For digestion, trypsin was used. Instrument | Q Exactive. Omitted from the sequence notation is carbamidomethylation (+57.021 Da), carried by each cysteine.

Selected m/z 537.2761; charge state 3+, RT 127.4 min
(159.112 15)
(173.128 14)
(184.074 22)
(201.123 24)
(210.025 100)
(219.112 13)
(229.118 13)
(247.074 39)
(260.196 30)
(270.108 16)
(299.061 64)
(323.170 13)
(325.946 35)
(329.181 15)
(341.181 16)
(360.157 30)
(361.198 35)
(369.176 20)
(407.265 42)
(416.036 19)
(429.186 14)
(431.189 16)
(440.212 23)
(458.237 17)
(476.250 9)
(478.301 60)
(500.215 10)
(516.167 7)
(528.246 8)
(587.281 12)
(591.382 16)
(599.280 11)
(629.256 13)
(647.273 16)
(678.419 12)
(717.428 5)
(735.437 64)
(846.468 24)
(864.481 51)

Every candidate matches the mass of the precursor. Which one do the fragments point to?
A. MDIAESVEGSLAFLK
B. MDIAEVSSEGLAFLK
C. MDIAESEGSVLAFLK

Option A.

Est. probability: 99%
Annotation: y7+ 735.44, y4+ 478.30, y8+ 864.48, y3+ 407.27, b2+ 247.07, y2+ 260.20, b3+ 360.16, y8-H2O+ 846.47, int. SL 201.12, b6+ 647.27, y5+ 591.38, b4+ 431.19, int. GSLA 329.18, int. SL-CO 173.13, b6-H2O+ 629.26, int. AF 219.11, int. DI 229.12, y6+ 678.42, y7-H2O+ 717.43